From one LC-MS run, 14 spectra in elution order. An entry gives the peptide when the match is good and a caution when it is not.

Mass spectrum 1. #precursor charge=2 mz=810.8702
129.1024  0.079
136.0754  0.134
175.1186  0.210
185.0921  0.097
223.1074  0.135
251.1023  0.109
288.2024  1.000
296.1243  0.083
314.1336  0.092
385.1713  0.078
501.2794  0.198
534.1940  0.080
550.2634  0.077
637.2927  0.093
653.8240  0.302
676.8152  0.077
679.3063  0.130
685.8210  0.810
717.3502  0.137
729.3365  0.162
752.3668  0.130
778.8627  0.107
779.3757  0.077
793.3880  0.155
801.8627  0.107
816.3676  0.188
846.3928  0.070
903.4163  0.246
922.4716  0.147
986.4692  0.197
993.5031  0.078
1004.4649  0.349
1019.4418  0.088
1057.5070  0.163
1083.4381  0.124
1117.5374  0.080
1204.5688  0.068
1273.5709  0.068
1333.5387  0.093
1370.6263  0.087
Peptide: YSPSEAGLHEM[Oxidation]DIR (confident, 99%)
Mods: oxidation on M11; Elemental formula: C68H105N19O25S; Calculated mass: 1619.7250 Da
Explained peaks:
136.0754  imm. Y
175.1186  y1
185.0921  int SP
223.1074  a2
251.1023  b2
288.2024  y2
296.1243  int PSE-H2O
314.1336  int PSE
385.1713  int PSEA
550.2634  y4
637.2927  y11++
653.8240  y12-CH4SO++
676.8152  y12-H2O++
679.3063  y5
685.8210  y12++
729.3365  y13++
752.3668  y6-CH4SO
801.8627  prec-H2O++
816.3676  y6
922.4716  y8-CH4SO
986.4692  y8
993.5031  y9-CH4SO
1057.5070  y9
1273.5709  y11
1333.5387  b12
1370.6263  y12

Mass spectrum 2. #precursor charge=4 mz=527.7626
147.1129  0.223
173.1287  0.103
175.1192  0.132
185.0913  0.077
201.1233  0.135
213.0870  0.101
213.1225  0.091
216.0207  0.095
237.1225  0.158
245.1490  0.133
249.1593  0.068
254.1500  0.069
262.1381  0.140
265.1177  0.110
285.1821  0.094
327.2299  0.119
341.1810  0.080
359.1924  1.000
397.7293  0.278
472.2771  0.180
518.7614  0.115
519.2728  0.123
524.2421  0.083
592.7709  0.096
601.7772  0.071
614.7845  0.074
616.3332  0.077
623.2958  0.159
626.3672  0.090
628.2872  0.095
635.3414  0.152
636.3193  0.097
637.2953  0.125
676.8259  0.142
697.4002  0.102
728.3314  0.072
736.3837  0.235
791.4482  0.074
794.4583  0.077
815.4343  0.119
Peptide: ATVHDNKDGTYAVTYIPDK (confident, 99%)
Mods: none; Elemental formula: C93H142N24O32; Calculated mass: 2107.0222 Da
Explained peaks:
147.1129  y1
173.1287  int TV-CO
185.0913  int PD-CO
201.1233  int TV
213.0870  int PD
237.1225  int TY-CO
254.1500  b3-H2O
262.1381  y2
265.1177  int TY
341.1810  y3-H2O
359.1924  y3
472.2771  y4
524.2421  b5
592.7709  b11-H2O++
601.7772  b11++
628.2872  b12-H2O++
635.3414  y5
637.2953  b12++
736.3837  y6

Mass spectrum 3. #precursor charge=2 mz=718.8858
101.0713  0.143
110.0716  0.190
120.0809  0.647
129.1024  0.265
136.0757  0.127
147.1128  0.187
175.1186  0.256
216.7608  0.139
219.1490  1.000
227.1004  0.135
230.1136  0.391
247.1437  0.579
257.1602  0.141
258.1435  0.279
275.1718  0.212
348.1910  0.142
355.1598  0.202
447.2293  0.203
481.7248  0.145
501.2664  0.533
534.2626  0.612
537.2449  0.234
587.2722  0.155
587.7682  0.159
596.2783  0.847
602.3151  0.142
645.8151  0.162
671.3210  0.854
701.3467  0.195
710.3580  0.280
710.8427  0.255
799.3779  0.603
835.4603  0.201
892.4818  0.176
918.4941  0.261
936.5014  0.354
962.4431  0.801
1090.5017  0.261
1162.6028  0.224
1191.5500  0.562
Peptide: [Acetyl]-AHRFPALTPEQK (probable, 90%)
Mods: acetylation on the N-terminus; Elemental formula: C65H101N19O18; Calculated mass: 1435.7572 Da
Explained peaks:
101.0713  imm. Q
110.0716  imm. H
120.0809  imm. F
129.1024  y1-H2O
147.1128  y1
257.1602  y2-H2O
258.1435  y2-NH3
275.1718  y2
355.1598  int PEQ
501.2664  y4
602.3151  y5
835.4603  b7
918.4941  b8-H2O
936.5014  b8
1162.6028  b10

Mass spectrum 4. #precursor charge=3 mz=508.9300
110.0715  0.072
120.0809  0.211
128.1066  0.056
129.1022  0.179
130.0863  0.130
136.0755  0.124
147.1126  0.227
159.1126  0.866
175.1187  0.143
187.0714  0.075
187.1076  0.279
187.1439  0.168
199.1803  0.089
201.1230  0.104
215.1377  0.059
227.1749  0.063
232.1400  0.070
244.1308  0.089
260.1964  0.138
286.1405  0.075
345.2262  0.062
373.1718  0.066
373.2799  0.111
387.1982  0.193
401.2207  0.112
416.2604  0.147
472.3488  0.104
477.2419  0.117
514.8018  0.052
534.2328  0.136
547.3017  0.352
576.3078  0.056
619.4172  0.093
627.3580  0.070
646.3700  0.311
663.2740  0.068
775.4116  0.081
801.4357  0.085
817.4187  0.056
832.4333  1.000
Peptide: RTEM[Oxidation]ENEFVLIK (confident, 99%)
Mods: oxidation on M4; Elemental formula: C66H109N17O22S; Calculated mass: 1523.7654 Da
Explained peaks:
120.0809  imm. F
129.1022  y1-H2O
130.0863  y1-NH3
147.1126  y1
187.1439  y3++
260.1964  y2
373.2799  y3
387.1982  b3
472.3488  y4
534.2328  b4
619.4172  y5
663.2740  b5

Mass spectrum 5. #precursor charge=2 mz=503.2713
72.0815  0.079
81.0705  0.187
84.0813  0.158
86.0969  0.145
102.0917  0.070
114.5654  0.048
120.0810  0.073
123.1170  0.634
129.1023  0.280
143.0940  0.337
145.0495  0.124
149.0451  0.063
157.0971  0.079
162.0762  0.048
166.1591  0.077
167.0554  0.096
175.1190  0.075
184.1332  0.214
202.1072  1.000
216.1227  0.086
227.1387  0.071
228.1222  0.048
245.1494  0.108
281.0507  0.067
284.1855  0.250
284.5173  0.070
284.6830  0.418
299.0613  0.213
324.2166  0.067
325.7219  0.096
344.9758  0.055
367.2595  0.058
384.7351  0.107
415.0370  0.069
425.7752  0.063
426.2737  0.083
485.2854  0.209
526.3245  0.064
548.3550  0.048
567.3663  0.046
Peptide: GVEGDFLIR (probable, 90%)
Mods: none; Elemental formula: C45H72N12O14; Calculated mass: 1004.5291 Da
Explained peaks:
72.0815  imm. V
86.0969  imm. L/I
120.0810  imm. F
129.1023  a2
157.0971  b2
175.1190  y1
548.3550  y4

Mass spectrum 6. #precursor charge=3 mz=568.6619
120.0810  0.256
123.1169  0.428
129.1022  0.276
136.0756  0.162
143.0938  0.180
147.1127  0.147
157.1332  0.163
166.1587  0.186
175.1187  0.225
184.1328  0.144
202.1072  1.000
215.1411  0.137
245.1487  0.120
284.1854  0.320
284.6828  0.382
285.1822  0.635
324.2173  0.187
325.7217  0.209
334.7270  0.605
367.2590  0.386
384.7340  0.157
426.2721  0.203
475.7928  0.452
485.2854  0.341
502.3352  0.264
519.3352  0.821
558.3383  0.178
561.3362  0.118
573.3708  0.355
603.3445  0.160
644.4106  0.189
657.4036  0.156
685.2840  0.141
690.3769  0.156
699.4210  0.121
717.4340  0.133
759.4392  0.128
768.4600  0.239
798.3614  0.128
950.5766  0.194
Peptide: LEKLFVTNDAATILR (probable, 90%)
Mods: none; Elemental formula: C77H130N20O23; Calculated mass: 1702.9618 Da
Explained peaks:
120.0810  imm. F
175.1187  y1
215.1411  a2
502.3352  y4
573.3708  y5
644.4106  y6
759.4392  y7

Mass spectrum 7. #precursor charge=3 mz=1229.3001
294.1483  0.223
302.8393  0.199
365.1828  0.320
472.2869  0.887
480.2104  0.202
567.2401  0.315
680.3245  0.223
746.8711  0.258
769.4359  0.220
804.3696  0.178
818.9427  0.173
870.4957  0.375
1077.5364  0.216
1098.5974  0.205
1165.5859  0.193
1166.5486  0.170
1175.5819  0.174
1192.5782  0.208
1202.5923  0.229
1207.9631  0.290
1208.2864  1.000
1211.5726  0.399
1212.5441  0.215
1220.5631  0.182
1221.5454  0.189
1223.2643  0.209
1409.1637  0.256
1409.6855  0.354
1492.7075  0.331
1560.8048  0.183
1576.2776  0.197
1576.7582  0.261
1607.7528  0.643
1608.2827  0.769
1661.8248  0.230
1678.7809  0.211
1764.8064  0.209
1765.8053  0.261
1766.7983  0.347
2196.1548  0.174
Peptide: KQSKPVTTPEEIAQVATISANGDKDIGNIISDAM[Oxidation]K (probable, 90%)
Mods: oxidation on M34; Elemental formula: C156H265N43O57S; Calculated mass: 3684.8880 Da
Explained peaks:
294.1483  y2
365.1828  y3
472.2869  b4
480.2104  y4
567.2401  y5
680.3245  y6
746.8711  y14++
818.9427  b15++
870.4957  b8
1077.5364  y10
1165.5859  y23-H2O++
1192.5782  y11
1207.9631  prec-CH4SO+++
1492.7075  y14
1764.8064  y17
1765.8053  y17 isotope
1766.7983  y17 2nd isotope

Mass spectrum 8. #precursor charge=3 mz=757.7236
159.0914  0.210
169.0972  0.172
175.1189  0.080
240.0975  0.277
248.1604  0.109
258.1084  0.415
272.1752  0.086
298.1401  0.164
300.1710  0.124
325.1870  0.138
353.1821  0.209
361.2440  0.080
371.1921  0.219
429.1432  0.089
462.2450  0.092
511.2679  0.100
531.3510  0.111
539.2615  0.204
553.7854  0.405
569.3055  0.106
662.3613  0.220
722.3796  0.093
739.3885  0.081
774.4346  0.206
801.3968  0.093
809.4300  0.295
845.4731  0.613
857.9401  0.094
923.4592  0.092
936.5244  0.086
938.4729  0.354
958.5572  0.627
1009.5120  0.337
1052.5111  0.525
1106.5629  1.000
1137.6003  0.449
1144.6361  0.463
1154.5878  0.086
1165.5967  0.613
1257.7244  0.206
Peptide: AGGPGLERGEAGIPAEFSIWTR (probable, 90%)
Mods: none; Elemental formula: C101H155N29O31; Calculated mass: 2270.1444 Da
Explained peaks:
159.0914  imm. W
169.0972  int PA
175.1189  y1
272.1752  int IW-CO
298.1401  int PAE
300.1710  int IW
325.1870  int GPGL
462.2450  y3
553.7854  y9++
662.3613  y5
809.4300  y6
938.4729  y7
1009.5120  y8
1052.5111  b12
1106.5629  y9
1137.6003  a13
1165.5967  b13
Probable second peptide in the scan: EQLWLANEGLITK [z=2] - y2 248.1604, b2 258.1084, y3 361.2440, b3 371.1921, y5 531.3510, y7 774.4346, y8 845.4731, y9 958.5572, y10 1144.6361, b10 1154.5878, y11 1257.7244

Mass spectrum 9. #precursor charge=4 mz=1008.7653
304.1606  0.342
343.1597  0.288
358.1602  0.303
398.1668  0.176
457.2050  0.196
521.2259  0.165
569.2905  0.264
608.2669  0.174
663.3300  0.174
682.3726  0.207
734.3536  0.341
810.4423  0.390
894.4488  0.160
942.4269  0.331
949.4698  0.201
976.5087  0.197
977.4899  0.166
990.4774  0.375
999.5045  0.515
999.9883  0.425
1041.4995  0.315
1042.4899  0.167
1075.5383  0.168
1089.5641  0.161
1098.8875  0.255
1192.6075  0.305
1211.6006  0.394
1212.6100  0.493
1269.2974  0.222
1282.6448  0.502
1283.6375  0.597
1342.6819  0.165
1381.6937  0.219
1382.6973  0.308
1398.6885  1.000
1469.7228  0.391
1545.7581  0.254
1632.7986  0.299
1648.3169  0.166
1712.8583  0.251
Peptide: NIDNPAIADIYTEHAHQVVVAKYAPSGFYIASGDISGK (possible, 60%); none of these (possible, 40%)
Explained peaks:
343.1597  b3
398.1668  int DNPA
457.2050  b4
608.2669  b6-NH3
663.3300  y7
734.3536  y8
1098.8875  y31+++
1192.6075  y34+++
1283.6375  b12-H2O
1398.6885  y14
1469.7228  y15
1632.7986  y16

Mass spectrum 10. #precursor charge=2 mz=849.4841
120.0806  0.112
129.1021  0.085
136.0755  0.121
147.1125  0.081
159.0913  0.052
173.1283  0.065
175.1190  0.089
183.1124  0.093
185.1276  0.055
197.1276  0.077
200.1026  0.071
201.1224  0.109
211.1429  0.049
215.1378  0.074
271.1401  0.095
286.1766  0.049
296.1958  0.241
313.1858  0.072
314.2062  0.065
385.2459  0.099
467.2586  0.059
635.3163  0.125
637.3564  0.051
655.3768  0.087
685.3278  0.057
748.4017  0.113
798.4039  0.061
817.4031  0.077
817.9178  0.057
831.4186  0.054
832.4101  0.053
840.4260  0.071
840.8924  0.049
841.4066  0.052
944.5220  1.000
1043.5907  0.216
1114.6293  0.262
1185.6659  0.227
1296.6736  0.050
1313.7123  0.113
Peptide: VTLAQAAVPVLC[Carbamidomethyl]GSALK (confident, 99%)
Mods: carbamidomethylation on C12; Elemental formula: C75H132N20O22S; Calculated mass: 1696.9546 Da
Explained peaks:
129.1021  y1-H2O
147.1125  y1
173.1283  a2
183.1124  b2-H2O
185.1276  int LA
197.1276  int VP
200.1026  int AQ
201.1224  b2
215.1378  int TL
271.1401  int AQA
286.1766  int TLA
296.1958  b3-H2O
313.1858  int LAQ
314.2062  b3
385.2459  b4
635.3163  y6
655.3768  b7
748.4017  y7
944.5220  y9
1043.5907  y10
1114.6293  y11
1185.6659  y12
1313.7123  y13

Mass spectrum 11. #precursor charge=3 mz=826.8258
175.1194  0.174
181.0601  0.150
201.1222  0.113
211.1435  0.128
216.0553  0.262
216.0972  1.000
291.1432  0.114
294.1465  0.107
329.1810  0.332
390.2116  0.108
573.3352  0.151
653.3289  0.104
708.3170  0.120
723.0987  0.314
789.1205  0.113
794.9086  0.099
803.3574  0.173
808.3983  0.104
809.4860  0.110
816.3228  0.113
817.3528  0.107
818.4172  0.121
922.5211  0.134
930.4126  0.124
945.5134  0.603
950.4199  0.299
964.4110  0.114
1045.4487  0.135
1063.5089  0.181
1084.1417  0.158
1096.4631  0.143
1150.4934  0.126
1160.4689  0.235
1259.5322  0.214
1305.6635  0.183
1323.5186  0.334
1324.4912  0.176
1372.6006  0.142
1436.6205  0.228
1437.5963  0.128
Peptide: IPTPLLQAHAAAQALLRPLVAGTR (possible, 60%); none of these (possible, 40%)
Explained peaks:
175.1194  y1
211.1435  b2
723.0987  y21+++
922.5211  y18++
1084.1417  y21++

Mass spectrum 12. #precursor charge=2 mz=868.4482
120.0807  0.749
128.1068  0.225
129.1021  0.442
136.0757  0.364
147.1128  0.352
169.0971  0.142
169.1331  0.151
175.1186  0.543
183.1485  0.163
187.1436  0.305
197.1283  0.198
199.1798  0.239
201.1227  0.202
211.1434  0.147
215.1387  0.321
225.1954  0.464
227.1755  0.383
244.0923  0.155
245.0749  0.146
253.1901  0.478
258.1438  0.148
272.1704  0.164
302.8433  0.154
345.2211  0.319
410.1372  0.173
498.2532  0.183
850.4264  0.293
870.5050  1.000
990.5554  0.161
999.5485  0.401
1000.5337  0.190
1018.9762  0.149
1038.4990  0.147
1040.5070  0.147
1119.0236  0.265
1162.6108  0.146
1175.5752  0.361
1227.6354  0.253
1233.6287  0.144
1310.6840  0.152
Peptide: TLFM[Oxidation]DLEPTVIDGIR (probable, 90%)
Mods: oxidation on M4; Elemental formula: C77H126N18O25S; Calculated mass: 1734.8862 Da
Explained peaks:
120.0807  imm. F
175.1186  y1
187.1436  a2
197.1283  b2-H2O
215.1387  b2
345.2211  y3
410.1372  int FM[Oxidation]D
870.5050  y8
999.5485  y9
1227.6354  y11
1310.6840  y12-CH4SO

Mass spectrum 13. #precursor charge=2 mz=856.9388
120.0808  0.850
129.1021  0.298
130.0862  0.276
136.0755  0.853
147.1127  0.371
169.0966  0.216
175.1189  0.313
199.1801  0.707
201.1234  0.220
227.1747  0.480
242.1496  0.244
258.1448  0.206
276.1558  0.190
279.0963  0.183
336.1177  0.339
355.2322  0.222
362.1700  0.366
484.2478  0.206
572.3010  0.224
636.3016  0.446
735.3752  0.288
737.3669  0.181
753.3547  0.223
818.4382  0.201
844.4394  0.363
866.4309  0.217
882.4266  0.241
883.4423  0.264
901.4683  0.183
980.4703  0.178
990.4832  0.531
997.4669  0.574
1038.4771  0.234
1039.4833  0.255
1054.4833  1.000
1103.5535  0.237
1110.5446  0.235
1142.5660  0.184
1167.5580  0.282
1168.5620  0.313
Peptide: VDFLQLMINSQNYK (probable, 90%)
Mods: none; Elemental formula: C77H121N19O23S; Calculated mass: 1711.8603 Da
Explained peaks:
120.0808  imm. F
129.1021  y1-H2O
130.0862  y1-NH3
136.0755  imm. Y
147.1127  y1
355.2322  int LQL
362.1700  b3
753.3547  y6
866.4309  y7
997.4669  y8
1110.5446  y9

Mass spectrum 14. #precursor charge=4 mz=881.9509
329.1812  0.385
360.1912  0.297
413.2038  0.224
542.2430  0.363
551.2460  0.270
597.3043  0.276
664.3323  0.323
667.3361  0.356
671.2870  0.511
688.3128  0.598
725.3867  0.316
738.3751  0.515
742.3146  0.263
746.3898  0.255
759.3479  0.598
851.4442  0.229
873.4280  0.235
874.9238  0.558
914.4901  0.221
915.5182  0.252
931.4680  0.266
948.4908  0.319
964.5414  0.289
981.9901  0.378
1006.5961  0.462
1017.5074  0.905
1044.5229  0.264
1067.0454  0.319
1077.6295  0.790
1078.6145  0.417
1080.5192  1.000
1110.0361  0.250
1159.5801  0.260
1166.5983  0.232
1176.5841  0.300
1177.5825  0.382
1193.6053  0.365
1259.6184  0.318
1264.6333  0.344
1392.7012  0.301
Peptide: [Gln->pyro-Glu]-QSKPVTTPEEIAQVATISANGDKDIGNIISDAMK (probable, 90%)
Mods: cyclisation to pyroglutamate on the N-terminus; Elemental formula: C150H250N40O55S; Calculated mass: 3523.7716 Da
Explained peaks:
551.2460  y5
597.3043  b11++
664.3323  y6
725.3867  b7
746.3898  b14++
874.9238  y17++
931.4680  y18++
948.4908  y9
981.9901  y19++
1017.5074  y20++
1044.5229  y10-NH3
1067.0454  y21++
1080.5192  b10
1159.5801  y11-NH3
1166.5983  y23++
1176.5841  y11
1177.5825  y11 isotope
1193.6053  b11
1264.6333  b12
1392.7012  b13

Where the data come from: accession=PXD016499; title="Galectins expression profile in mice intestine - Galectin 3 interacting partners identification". Sample from Mus musculus. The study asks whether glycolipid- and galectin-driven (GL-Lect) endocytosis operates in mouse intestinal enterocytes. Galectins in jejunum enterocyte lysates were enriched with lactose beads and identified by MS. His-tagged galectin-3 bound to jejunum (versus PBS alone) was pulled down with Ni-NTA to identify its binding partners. The sample: strain: C57BL/6; material: jejunum enterocytes. Cleavage enzyme: trypsin. Fragmentation mode: HCD.